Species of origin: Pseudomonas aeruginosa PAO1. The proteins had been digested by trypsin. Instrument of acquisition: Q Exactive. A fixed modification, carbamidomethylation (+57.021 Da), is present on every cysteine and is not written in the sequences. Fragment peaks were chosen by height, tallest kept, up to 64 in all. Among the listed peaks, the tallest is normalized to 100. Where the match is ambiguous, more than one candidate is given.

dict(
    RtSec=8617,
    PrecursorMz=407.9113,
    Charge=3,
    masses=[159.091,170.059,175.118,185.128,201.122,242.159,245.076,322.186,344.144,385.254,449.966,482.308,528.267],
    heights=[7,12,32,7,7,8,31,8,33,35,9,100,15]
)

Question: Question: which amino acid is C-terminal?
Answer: R = arginine.

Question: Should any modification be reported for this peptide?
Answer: Nope.

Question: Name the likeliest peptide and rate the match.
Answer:
1. DEVIALVPPIR (near certain, 99%)

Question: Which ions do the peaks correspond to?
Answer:
175.118  y1
185.128  internal IA
245.076  b2
344.144  b3
385.254  y3
482.308  y4
528.267  b5